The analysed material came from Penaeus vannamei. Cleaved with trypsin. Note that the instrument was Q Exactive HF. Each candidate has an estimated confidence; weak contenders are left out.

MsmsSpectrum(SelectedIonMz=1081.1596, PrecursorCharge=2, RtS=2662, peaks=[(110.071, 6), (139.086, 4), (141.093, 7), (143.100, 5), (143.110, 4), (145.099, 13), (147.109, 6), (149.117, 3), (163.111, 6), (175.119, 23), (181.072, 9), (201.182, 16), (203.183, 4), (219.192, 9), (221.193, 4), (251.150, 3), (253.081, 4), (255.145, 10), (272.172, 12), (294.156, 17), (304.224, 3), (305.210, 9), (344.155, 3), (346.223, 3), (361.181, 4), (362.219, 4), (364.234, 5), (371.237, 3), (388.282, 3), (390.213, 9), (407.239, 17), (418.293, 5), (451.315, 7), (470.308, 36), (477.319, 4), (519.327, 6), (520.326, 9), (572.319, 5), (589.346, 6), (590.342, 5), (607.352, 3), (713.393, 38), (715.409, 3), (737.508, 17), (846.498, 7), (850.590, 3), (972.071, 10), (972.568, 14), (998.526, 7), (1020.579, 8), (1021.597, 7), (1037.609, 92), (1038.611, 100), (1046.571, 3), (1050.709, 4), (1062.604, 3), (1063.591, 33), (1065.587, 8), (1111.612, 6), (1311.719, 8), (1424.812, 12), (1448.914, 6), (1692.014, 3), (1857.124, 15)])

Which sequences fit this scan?
[+304.2054]-K[+304.2054]LTVIAVDGADVVPR - 0.99

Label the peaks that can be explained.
{"y1": 175.119, "y2-NH3": 255.145, "y2": 272.172, "tag ion": 305.210, "y3": 371.237, "y4": 470.308, "y7": 713.393, "b1": 737.508, "b11^2": 846.498, "b2": 850.590, "y10": 998.526, "b4": 1050.709, "y11": 1111.612, "y13": 1311.719, "y14": 1424.812, "b8": 1448.914, "b11": 1692.014}

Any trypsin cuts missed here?
1 (after K1).

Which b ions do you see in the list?
b1, b2, b4, b8 and b11.

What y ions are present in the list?
y1, y2, y3, y4, y7, y10, y11, y13 and y14.